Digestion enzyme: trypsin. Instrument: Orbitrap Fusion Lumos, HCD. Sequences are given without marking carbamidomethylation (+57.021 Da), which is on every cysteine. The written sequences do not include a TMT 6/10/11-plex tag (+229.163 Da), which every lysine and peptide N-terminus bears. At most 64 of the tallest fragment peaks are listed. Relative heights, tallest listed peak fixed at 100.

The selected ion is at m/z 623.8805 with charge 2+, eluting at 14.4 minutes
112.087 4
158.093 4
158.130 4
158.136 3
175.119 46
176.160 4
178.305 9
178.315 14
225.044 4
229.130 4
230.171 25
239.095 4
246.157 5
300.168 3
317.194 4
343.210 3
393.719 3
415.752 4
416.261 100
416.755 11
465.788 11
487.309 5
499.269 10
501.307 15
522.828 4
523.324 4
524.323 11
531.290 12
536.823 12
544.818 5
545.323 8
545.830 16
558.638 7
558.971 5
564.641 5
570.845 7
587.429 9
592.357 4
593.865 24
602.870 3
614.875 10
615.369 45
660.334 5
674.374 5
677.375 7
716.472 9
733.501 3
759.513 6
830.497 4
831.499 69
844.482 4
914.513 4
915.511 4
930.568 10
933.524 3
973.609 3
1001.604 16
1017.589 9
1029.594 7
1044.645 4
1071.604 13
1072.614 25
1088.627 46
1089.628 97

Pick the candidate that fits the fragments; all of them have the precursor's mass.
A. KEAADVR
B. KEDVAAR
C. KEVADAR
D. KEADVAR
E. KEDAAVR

KEDVAAR, option B.

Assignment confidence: confident, 99%
Peak assignments: {"y4": 416.261, "b3": 831.499, "y1": 175.119, "prec-NH3^2+": 615.369, "intact tag": 230.171, "b5": 1001.604, "b5^2+": 501.307, "y5": 531.290, "b6^2+": 536.823, "b4^2+": 465.788, "prec-H2O^2+": 614.875, "b4": 930.568, "b1": 587.429, "b2": 716.472, "y6": 660.334, "y2": 246.157, "imm R-NH3": 112.087, "y3": 317.194, "y1-NH3": 158.093, "y2-NH3": 229.130, "a5": 973.609, "y3-NH3": 300.168}